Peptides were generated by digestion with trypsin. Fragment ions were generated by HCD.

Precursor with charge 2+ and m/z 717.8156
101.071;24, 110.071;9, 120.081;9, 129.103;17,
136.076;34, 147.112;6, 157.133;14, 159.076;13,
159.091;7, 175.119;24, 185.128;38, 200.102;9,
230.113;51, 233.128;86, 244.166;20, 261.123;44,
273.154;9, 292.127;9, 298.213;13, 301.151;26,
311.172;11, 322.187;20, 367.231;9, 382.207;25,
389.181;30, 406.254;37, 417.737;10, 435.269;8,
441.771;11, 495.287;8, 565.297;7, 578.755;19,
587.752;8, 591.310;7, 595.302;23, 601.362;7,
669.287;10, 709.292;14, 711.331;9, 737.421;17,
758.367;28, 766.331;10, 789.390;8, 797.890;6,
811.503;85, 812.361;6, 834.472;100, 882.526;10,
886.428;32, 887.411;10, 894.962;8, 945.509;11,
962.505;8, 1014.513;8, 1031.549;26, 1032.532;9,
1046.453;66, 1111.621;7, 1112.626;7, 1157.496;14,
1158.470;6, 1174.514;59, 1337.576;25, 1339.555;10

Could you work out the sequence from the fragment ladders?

The precursor sits at m/z 717.8156 with charge 2+, so the neutral mass is 1433.617 Da.

y series, read from the C-terminus, starting from water plus a proton (19.018):
y1 175.119: +156.101 = R
y2 322.187: +147.068 = F
y3 435.269: +113.082 = L/I
y4 595.302: +160.033 = C(+57.02)
y5 758.367: +163.065 = Y
y6 886.428: +128.061 = Q
y7 1046.453: +160.025 = C(+57.02)
y8 1174.514: +128.061 = Q
y9 1337.576: +163.062 = Y
From the last y ion to the intact peptide (MH+): 97.05 = P

Reading from the N-terminal end, the b series starts at a proton (1.007):
b2 261.123: +260.116 = a mass that would fit L/I + M(+15.99), or P + Y
b3 389.181: +128.058 = Q

The spectrum is assigned to PYQC(cam)QYC(cam)IFR, calculated mass 1433.622 Da. The mass differences alone cannot distinguish L from I.

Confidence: 0.99
Assigned peaks: 101.071 is imm(Q), 120.081 is imm(F), 136.076 is imm(Y), 175.119 is y1, 233.128 is a2, 261.123 is b2, 292.127 is internal-YQ, 322.187 is y2, 389.181 is b3, 435.269 is y3, 595.302 is y4, 669.287 is y9++, 758.367 is y5, 886.428 is y6, 1046.453 is y7, 1157.496 is y8-NH3, 1174.514 is y8, 1337.576 is y9